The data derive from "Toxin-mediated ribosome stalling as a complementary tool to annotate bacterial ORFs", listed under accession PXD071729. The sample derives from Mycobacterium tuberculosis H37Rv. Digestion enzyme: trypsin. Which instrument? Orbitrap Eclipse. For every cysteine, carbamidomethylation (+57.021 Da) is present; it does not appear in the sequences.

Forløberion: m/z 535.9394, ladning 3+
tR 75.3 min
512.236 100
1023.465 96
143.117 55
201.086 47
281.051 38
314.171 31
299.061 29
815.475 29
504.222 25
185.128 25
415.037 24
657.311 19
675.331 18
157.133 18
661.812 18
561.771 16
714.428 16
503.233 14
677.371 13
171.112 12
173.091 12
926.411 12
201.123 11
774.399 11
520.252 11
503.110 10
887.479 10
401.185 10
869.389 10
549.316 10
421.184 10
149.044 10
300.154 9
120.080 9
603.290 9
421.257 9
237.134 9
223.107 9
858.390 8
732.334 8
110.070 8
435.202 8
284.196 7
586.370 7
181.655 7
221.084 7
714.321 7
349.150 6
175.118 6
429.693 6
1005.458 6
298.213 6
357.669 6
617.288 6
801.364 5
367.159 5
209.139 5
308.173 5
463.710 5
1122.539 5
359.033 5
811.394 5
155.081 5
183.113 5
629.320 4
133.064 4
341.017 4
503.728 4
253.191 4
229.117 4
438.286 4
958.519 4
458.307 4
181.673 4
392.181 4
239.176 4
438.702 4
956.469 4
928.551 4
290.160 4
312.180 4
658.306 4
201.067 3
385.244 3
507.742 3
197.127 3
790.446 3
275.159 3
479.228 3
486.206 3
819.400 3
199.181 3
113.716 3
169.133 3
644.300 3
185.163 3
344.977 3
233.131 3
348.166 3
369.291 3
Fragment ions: 512.236 -> y10^2, 1023.465 -> y10, 143.117 -> a2, 201.086 -> internal AE, 314.171 -> internal IAE, 504.222 -> y5, 185.128 -> internal IA, 657.311 -> internal PGHEVH, 157.133 -> internal IA-CO, 661.812 -> y13^2, 561.771 -> y11^2, 503.233 -> y10-H2O^2, 171.112 -> b2, 173.091 -> internal AE-CO, 926.411 -> y9, 201.123 -> internal EV-CO, 520.252 -> internal PGHEV, 869.389 -> y8, 421.184 -> internal PGHE, 300.154 -> internal AEV, 120.080 -> imm. F, 603.290 -> y6, 223.107 -> y2, 732.334 -> y7, 110.070 -> imm. H, 435.202 -> y8^2, 284.196 -> b3, 714.321 -> y7-H2O, 349.150 -> y4-H2O, 1005.458 -> y10-H2O, 298.213 -> internal LIA, 357.669 -> y7-H2O^2, 617.288 -> y12-H2O^2, 367.159 -> y4, 463.710 -> y9^2, 1122.539 -> y11, 155.081 -> internal PG, 229.117 -> internal EV, 197.127 -> internal VP, 486.206 -> y5-H2O, 169.133 -> internal VP-CO
Ranking:
1. GLIAEVPGHEVHGSGF (0.99)
Modifications: none | Theoretical neutral mass: 1604.7947 Da | Mass error: +1.0 ppm | Intensity explained: 61% | Organism: Mycobacterium tuberculosis | Observed mass: 1604.796 Da | Residues whose order the peaks leave open: G1-L2, A4-E5, G13-S14, G15-F16
Likely also present: HVALQQLTGAQAVIR [z=3] - 175.118 -> y1, 237.134 -> b2, 308.173 -> b3, 421.257 -> b4, 458.307 -> y4, 549.316 -> b5, 586.370 -> y5, 677.371 -> b6, 714.428 -> y7, 815.475 -> y8